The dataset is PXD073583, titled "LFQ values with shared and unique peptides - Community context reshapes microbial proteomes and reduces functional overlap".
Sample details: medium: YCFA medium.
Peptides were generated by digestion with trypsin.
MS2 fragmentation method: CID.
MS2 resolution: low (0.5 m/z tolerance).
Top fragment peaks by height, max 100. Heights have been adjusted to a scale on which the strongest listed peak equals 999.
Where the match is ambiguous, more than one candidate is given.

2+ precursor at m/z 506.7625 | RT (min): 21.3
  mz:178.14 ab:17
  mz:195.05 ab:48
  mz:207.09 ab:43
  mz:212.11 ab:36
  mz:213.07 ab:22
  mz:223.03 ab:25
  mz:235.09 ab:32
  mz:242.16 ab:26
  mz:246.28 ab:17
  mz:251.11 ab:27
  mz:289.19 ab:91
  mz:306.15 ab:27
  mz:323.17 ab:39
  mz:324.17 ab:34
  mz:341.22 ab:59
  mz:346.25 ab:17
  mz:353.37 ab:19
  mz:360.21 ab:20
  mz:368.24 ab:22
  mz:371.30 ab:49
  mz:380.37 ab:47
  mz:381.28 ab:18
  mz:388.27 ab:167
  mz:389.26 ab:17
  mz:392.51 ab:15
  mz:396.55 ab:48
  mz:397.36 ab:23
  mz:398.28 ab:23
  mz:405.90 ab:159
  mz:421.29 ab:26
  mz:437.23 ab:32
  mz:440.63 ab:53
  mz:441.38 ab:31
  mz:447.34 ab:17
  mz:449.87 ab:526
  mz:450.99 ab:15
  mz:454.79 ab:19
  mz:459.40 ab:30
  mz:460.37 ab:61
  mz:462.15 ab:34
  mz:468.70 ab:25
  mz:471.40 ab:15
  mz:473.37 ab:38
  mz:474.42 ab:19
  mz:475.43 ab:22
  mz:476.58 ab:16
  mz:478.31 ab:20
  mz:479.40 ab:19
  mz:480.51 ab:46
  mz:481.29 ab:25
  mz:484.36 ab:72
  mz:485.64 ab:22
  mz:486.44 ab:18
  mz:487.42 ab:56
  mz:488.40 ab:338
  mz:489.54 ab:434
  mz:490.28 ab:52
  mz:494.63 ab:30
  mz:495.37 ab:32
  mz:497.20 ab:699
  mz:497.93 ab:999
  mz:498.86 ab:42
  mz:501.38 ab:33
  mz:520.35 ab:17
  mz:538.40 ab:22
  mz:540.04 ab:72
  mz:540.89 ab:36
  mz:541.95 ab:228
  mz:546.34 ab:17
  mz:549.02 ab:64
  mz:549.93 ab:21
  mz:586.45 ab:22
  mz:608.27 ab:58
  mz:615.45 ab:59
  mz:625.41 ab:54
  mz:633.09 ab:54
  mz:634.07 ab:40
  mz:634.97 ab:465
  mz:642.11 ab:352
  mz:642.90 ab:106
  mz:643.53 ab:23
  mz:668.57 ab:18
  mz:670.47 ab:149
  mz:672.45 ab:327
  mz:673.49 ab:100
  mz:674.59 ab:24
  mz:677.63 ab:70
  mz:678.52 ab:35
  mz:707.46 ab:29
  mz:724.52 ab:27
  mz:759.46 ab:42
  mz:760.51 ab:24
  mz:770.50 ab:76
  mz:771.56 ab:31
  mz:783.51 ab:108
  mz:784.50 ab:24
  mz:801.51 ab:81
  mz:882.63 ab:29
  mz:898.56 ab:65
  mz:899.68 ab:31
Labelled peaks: 289.19 = y2 +NR | 388.27 = y3 +V | 501.38 = y4 +I | 615.45 = y5 +N | 672.45 = y6 +G | 801.51 = y7 +E | 898.56 = y8 +P | 449.87 = y8++ | 212.11 = b2 +NP | 341.22 = b3 +E | 398.28 = b4 +G | 625.41 = b6 +NI | 724.52 = b7 +V | 371.30 = y3-NH3 | 783.51 = y7-H2O | 195.05 = b2-NH3 | 323.17 = b3-H2O | 707.46 = b7-NH3 | 497.93 = p-H2O++ | 389.26 = y3 M+1 | 673.49 = y6 M+1 | 899.68 = y8 M+1
Interpretation: NPEGNIVNR (0.99)
PTMs: none; Mass error: +0.7 ppm; Backbone bonds with an ion: 7 of 8; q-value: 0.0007; Organism: Butyrivibrio fibrisolvens; Order not shown by the fragments: N8-R9